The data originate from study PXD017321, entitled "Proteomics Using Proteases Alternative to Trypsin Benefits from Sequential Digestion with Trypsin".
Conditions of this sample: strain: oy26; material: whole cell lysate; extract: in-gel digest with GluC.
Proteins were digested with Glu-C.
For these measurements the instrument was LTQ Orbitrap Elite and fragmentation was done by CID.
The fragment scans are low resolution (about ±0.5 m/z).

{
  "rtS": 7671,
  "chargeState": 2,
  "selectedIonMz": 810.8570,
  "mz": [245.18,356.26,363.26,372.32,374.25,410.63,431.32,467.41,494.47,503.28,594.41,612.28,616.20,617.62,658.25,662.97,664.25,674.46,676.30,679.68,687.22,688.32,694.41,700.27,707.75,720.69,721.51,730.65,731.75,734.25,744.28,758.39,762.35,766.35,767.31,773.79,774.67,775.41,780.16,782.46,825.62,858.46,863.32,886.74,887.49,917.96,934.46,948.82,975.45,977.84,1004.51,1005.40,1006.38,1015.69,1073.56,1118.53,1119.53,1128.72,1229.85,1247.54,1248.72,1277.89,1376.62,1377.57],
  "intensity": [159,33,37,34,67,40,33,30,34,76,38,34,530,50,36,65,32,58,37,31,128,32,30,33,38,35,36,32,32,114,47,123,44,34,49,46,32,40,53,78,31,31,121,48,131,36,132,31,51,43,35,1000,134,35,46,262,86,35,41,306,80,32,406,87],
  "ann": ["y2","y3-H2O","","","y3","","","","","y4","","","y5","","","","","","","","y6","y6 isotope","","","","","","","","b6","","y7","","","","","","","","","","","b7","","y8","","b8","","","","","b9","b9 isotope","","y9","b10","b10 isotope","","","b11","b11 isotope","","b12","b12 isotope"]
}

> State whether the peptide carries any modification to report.
Nope.

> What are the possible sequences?
AVFDDWEAALEEPE
Conf.: near certain, 99%
Other contenders: n/a